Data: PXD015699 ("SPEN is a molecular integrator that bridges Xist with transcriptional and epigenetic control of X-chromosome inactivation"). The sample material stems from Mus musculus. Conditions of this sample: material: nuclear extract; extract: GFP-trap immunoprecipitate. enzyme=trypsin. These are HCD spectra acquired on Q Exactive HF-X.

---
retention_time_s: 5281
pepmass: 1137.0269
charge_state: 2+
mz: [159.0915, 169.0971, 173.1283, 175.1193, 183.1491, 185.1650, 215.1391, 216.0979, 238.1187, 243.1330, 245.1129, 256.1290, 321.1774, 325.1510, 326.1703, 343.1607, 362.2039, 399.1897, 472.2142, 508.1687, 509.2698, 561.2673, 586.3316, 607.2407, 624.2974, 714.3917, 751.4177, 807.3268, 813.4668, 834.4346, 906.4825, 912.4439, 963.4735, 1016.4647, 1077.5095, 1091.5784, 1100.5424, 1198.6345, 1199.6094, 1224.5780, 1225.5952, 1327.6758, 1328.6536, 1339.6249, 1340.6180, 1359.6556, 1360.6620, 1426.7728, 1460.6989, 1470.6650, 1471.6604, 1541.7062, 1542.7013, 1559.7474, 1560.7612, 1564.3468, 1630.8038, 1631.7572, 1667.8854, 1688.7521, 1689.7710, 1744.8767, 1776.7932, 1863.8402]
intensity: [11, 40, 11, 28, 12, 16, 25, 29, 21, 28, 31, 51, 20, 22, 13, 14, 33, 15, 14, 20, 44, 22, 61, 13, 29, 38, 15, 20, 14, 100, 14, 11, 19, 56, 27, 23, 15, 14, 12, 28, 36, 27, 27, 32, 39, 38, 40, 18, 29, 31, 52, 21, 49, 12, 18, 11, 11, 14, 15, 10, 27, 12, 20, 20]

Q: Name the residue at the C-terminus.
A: Lysine, K.

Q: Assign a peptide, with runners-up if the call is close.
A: LEPASSFAMDFNEPLDFSQK [0.99]

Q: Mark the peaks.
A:
362.2039	y(3)
509.2698	y(4)
624.2974	y(5)
834.4346	y(7)
963.4735	y(8)
1077.5095	y(9)
1224.5780	y(10)
1339.6249	y(11)
1470.6650	y(12)
1541.7062	y(13)
1688.7521	y(14)
243.1330	b(2)
1631.7572	b(15)-H2O
215.1391	a(2)
238.1187	internal PAS-H2O
256.1290	internal PAS
326.1703	internal PLD
343.1607	internal PASS
561.2673	internal PASSFA
1340.6180	y(11) isotope
1471.6604	y(12) isotope